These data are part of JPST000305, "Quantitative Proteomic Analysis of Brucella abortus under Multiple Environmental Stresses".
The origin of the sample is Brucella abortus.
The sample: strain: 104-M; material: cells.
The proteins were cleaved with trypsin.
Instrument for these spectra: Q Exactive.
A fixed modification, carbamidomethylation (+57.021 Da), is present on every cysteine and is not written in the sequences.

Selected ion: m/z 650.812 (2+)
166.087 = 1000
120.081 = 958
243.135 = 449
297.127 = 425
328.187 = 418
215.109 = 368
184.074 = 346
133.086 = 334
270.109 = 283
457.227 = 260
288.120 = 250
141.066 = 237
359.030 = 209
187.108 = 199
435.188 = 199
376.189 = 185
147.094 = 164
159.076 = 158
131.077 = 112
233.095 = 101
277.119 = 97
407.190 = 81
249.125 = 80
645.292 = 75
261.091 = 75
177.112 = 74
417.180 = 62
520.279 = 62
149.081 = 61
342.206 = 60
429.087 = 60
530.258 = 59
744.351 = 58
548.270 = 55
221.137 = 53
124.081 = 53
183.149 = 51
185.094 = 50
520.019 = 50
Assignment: GTEFIDVLEMF [0.99]
Elemental formula: C60H89N11O19S
Calculated monoisotopic mass: 1299.6057 Da
From protein: Succinate--CoA ligase [ADP-forming] subunit alpha (sucD, Q57AX3)
Location: 191-201
Taxon: Brucella abortus
Precursor neutral mass: 1299.609 Da
Termini: one end was not made by the enzyme
Residues whose order the peaks leave open: G1-T2, D6-E9
Peak labels: 166.087 -> y1+, 120.081 -> immonium F, 243.135 -> int(LE), 297.127 -> y2+, 328.187 -> int(IDV), 270.109 -> b3-H2O+, 457.227 -> int(DVLE), 288.120 -> b3+, 141.066 -> b2-H2O+, 435.188 -> b4+, 376.189 -> int(FID), 159.076 -> b2+, 233.095 -> int(EM-CO), 277.119 -> int(EF), 407.190 -> a4+, 249.125 -> int(EF-CO), 645.292 -> b6-H2O+, 261.091 -> int(EM), 417.180 -> b4-H2O+, 520.279 -> a5+, 530.258 -> b5-H2O+, 744.351 -> b7-H2O+, 548.270 -> b5+